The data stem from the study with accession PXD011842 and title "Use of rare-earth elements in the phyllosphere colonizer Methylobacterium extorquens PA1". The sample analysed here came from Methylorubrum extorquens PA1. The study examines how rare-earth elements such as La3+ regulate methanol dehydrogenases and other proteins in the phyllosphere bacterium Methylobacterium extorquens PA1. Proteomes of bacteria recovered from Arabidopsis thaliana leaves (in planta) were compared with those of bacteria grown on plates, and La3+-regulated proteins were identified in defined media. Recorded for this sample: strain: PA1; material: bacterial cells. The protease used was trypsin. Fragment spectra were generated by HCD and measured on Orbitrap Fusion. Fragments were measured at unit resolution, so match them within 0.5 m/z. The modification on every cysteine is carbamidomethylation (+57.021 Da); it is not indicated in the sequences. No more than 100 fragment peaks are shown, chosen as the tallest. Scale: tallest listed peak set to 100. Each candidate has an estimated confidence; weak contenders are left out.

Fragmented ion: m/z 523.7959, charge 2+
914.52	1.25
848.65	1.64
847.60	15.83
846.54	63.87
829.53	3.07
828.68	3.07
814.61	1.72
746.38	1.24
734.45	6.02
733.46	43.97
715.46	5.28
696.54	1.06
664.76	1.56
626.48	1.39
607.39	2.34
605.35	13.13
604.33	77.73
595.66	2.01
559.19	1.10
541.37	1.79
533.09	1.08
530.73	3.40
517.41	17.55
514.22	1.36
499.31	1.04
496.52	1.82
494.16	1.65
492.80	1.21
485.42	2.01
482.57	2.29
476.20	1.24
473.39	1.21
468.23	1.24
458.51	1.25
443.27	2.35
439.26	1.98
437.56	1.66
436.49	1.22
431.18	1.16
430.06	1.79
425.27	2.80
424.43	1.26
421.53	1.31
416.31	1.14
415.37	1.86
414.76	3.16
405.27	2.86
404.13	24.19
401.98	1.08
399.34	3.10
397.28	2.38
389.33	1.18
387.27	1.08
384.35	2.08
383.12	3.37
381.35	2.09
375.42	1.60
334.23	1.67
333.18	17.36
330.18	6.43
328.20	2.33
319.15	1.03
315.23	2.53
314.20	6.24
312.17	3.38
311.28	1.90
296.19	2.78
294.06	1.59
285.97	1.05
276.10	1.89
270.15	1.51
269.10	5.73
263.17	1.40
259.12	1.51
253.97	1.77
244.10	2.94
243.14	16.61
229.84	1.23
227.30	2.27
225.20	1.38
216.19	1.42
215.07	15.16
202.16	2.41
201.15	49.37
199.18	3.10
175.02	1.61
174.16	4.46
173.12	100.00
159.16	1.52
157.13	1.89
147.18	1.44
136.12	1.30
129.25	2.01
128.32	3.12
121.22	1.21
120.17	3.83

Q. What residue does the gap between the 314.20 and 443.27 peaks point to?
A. Observed 129.07, residue mass 129.04, matched to glutamate (E).

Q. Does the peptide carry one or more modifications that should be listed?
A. Nope.

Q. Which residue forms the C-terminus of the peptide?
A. R = arginine.

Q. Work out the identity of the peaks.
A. 173.12: a2, 604.33: y6, 846.54: y8, 201.15: b2, 733.46: y7, 404.13: y4, 517.41: y5, 333.18: y3, 847.60: y8 13C, 605.35: y6 13C, 314.20: b3, 734.45: y7 13C, 715.46: y7-H2O, 829.53: y8-NH3, 405.27: y4 13C, 425.27: b4-H2O, 296.19: b3-H2O, 443.27: b4

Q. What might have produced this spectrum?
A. SILESLAGTR (confidence 99%)

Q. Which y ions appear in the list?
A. y3, y4, y5, y6, y7 and y8.

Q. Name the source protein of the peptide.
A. 6,7-dimethyl-8-ribityllumazine synthase (ribH, A9VYV8), residues 17 to 26.

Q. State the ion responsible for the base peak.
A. For m/z 173.12, the assignment is a2: the first 2 residues (SI), charge 1+, minus CO.

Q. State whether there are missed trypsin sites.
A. The peptide contains none.